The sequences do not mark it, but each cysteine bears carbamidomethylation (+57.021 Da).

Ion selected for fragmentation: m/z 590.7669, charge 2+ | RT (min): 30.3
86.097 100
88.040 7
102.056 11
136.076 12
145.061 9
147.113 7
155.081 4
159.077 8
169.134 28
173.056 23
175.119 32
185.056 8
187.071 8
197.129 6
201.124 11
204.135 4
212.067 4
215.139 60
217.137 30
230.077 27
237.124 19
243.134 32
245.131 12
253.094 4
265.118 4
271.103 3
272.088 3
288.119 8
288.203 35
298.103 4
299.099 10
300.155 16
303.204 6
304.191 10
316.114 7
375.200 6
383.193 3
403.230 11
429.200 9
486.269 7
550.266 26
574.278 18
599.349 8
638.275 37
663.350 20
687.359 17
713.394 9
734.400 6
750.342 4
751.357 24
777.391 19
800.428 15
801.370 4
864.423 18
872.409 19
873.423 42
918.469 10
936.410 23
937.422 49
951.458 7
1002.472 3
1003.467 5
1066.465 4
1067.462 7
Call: DGGSSNLM[Oxidation]DLR
How sure: 99%
Mods: oxidation on M8
Monoisotopic mass: 1179.5190 Da
Intensity explained: 38%
Bond coverage: 9 of 10
Source protein: Cation or drug efflux system protein (slr0794, Q55935)
Taxon: Synechocystis sp.
Stretches of unproven order: D1-G2
Ions assigned: 175.119 y1; 288.203 y2; 403.230 y3; 550.266 y4; 663.350 y5; 777.391 y6; 864.423 y7; 951.458 y8; 173.056 b2; 230.077 b3; 486.269 y4-CH4SO; 599.349 y5-CH4SO; 713.394 y6-CH4SO; 800.428 y7-CH4SO; 212.067 b3-H2O; 299.099 b4-H2O; 88.040 a1; 145.061 a2; 86.097 imm(L/I)
Likely interfering peptide: LEGELGQM[Oxidation]MR [z=2] - 243.134 b2; 300.155 b3; 429.200 b4; 638.275 y5; 751.357 y6; 937.422 y8; 1066.465 y9

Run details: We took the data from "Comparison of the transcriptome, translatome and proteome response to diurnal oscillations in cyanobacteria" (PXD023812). The sample comes from Synechocystis sp. PCC 6803 substr. GT-I. Conditions of this sample: strain: PCC 6803 substrain GT-I; material: cells; medium: BG-11; setting: turbidostat photobioreactor, artificial day-night light regime, 7% CO2. The peptides come from proteins digested with trypsin. Measured on Q Exactive HF (HCD).